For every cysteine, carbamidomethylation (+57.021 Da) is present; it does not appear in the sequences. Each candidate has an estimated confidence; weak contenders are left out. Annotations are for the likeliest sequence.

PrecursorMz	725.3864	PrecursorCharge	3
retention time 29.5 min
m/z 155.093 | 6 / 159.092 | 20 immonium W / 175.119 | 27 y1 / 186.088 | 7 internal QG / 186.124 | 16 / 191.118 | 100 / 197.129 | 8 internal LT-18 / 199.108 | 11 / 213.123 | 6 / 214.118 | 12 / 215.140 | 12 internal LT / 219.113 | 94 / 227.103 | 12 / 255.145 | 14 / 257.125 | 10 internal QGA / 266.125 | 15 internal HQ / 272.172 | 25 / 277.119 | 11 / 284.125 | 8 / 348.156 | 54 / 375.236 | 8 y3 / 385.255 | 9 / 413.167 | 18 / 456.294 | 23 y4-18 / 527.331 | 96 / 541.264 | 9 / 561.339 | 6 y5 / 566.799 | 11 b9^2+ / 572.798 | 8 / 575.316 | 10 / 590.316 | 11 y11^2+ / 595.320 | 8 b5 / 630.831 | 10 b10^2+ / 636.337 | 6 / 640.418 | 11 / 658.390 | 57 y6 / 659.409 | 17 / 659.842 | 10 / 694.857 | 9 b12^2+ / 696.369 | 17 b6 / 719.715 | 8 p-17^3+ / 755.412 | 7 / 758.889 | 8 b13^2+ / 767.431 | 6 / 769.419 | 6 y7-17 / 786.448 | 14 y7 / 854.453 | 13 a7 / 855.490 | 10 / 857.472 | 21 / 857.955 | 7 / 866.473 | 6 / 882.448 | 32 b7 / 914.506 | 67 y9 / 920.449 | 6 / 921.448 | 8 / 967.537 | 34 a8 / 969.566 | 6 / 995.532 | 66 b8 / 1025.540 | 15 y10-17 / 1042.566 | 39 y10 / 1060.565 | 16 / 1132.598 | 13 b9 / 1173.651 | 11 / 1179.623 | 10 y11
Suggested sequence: (pyro)-QDRVLTWLHQGAQPSVTVR
Assignment confidence: 99%
Calculated mass: 2173.1392 Da | Precursor error: -0.9 ppm | Intensity explained: 47% | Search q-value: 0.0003 | Source protein: Small ribosomal subunit protein bS16 (rpsP, A0A0K2GGK0) | Position in protein: 53-71 | Organism: Nitrospira moscoviensis | Neutral mass: 2173.137 Da

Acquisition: Species sampled: Nitrospira moscoviensis. Sample details: strain: M-1; genome: NZ_CP011801.1; material: cells; medium: NOB mineral salts medium with nitrite; setting: membrane bioreactor, steady state; extract: membrane protein fraction (DDM solubilised). The protease here was trypsin. Data acquired on Q Exactive.